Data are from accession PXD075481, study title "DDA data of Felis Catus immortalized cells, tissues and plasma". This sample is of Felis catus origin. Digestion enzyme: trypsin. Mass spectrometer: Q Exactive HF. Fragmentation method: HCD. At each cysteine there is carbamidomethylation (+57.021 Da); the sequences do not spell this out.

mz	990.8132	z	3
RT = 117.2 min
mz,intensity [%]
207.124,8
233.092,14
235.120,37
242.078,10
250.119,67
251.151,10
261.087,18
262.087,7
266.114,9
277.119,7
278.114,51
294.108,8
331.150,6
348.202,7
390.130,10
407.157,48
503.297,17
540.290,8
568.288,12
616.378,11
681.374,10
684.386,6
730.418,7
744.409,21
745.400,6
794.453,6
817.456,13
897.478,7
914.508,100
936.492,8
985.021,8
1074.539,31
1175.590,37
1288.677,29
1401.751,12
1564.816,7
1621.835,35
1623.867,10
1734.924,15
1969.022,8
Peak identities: y5+ = 503.297 | y6+ +L = 616.378 | y7+ +N = 730.418 | y8+ +S = 817.456 | y9+ +P = 914.508 | y10+ +C = 1074.539 | y11+ +T = 1175.590 | y12+ +L = 1288.677 | y13+ +I = 1401.751 | y14+ +Y = 1564.816 | y15+ +G = 1621.835 | y16+ +L = 1734.924 | y17++ +H = 936.492 | y18+ +P = 1969.022 | y18++ = 985.021 | b2+ +NY = 278.114 | b3+ +E = 407.157 | y9-NH3+ = 897.478 | b2-NH3+ = 261.087 | b3-NH3+ = 390.130 | a2+ = 250.119 | PH-CO internal = 207.124 | PH internal = 235.120 | HL internal = 251.151 | TC internal = 262.087 | EF internal = 277.119 | PHL internal = 348.202 | PHLGY internal = 568.288 | PHLGYI internal = 681.374
Peptide: NYEFM(ox)WNPHLGYILTCPSNLGTGLR as its M+1 isotope
Confidence: 0.90
PTMs: oxidation on M5
Theoretical neutral mass: 2968.4000 Da
Bond coverage: 16 of 24
Observed mass: 2969.418 Da (M+1 peak)